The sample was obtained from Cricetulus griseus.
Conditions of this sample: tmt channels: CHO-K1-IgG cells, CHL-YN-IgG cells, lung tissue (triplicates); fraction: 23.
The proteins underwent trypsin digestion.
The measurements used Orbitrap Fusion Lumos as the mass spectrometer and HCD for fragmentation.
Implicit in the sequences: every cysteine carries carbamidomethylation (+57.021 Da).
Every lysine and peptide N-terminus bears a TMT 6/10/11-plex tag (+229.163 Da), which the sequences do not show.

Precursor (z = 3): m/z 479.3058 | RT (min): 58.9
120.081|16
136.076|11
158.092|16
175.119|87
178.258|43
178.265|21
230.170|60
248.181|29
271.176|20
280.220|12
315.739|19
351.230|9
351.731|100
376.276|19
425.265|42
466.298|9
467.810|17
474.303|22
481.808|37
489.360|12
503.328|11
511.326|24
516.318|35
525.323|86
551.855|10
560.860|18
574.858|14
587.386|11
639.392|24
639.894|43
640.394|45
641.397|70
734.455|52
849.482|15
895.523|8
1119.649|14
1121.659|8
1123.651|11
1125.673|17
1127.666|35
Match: KDFISVLR - 99%
PTMs: only the fixed ones
Mass error: -0.6 ppm
Order not fixed by the main ion series: none
Annotated peaks: Imm-F at 120.081 | y1-NH3 at 158.092 | y1 at 175.119 | intact tag at 230.170 | y2-NH3 at 271.176 | b2++ at 351.731 | b3++ at 425.265 | y4 at 474.303 | b4++ at 481.808 | b5-H2O++ at 516.318 | b5++ at 525.323 | b6++ at 574.858 | y5 at 587.386 | y6 at 734.455 | y7 at 849.482